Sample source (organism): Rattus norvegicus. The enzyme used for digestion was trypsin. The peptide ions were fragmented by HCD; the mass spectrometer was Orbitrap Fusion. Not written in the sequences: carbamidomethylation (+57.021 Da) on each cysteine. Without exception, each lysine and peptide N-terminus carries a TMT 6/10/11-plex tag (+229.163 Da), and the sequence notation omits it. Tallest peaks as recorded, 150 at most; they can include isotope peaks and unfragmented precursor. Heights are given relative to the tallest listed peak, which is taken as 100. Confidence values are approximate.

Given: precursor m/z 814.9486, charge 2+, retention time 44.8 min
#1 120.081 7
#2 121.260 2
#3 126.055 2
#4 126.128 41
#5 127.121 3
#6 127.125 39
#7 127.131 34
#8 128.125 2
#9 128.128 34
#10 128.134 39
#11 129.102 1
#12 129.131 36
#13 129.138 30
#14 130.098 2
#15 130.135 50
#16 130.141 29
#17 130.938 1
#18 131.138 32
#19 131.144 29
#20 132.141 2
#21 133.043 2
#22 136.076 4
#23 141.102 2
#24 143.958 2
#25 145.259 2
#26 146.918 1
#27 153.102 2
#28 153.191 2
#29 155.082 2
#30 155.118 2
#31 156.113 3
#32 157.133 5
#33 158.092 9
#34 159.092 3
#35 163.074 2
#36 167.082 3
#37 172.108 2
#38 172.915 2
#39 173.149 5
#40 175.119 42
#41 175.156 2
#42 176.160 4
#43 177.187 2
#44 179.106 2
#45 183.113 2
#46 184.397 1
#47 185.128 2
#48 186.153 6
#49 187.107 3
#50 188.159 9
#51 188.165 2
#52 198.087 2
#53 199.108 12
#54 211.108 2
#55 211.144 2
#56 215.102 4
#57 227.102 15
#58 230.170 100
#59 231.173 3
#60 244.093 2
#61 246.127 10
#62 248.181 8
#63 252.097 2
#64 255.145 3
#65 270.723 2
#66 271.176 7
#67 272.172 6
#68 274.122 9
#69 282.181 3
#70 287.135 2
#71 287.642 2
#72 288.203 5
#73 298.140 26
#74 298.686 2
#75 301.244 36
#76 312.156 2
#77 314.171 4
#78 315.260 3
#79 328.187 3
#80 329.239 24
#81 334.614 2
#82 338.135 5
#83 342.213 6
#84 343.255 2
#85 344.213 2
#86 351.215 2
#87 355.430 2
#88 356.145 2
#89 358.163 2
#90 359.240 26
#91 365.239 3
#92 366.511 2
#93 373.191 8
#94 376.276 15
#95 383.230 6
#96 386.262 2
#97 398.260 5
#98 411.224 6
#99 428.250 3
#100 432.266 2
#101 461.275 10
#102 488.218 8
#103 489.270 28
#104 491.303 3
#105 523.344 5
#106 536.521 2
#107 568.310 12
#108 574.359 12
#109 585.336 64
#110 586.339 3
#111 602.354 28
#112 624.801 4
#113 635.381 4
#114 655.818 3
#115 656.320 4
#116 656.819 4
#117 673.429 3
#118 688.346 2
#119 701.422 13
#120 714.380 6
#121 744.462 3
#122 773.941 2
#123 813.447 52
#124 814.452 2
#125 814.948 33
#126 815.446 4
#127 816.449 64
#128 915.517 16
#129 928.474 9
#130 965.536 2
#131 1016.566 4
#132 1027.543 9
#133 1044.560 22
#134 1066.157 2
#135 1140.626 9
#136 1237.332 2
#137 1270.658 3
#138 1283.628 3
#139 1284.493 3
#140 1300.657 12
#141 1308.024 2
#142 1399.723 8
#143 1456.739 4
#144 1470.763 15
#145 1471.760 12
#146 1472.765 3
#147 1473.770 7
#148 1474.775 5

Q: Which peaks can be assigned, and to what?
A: 230.170 [whole tag]; 585.336 [y5+]; 130.135 [tag reporter]; 175.119 [y1+]; 126.128 [tag reporter]; 128.134 [tag reporter]; 127.125 [tag reporter]; 129.131 [tag reporter]; 301.244 [a1+]; 128.128 [tag reporter]; 127.131 [tag reporter]; 814.948 [parent++]; 131.138 [tag reporter]; 129.138 [tag reporter]; 130.141 [tag reporter]; 131.144 [tag reporter]; 602.354 [b3+]; 489.270 [b2+]; 298.140 [int(PEA)]; 359.240 [y3+]; 329.239 [b1+]; 1044.560 [b7+]; 915.517 [b6+]; 227.102 [int(EP)]; 701.422 [b4+]; 574.359 [a3+]; 199.108 [int(EP-CO)]; 1300.657 [y11+]; 568.310 [y5-NH3+]; 246.127 [int(CL-CO)]; 461.275 [a2+]; 1140.626 [y10+]; 1027.543 [y9+]; 928.474 [y8+]; 158.092 [y1-NH3+]; 274.122 [int(CL)]; 373.191 [int(CLV)]; 488.218 [int(CLVD)]; 271.176 [y2-NH3+]; 714.380 [y6+]; 342.213 [y3-NH3+]; 411.224 [int(PEAL)]; 288.203 [y2+]; 338.135 [int(EPE-H2O)]; 157.133 [int(AL-CO)]; 314.171 [int(VDV)]; 815.446 [parent++ iso1]; 215.102 [int(VD)]; 1016.566 [a7+]; 328.187 [int(LVD)]; 187.107 [int(VD-CO)]; 231.173 [whole tag iso1]; 127.121 [tag reporter]; 586.339 [y5+ iso1]; 673.429 [a4+]; 1270.658 [b9+]; 1283.628 [y11-NH3+]; 185.128 [int(AL)]; 133.043 [imm. C(cam)]; 356.145 [int(EPE)]; 128.125 [tag reporter]; 132.141 [tag reporter iso1]

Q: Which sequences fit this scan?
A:
1. VCLVDVEPEALR, very high, 99%

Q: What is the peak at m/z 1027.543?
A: The ion observed at m/z 1027.543 is y9+. It represents the last 9 residues (VDVEPEALR), charge 1+.

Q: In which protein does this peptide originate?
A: MAGUK p55 subfamily member 3 (Mpp3, O88954), residues 478 to 489.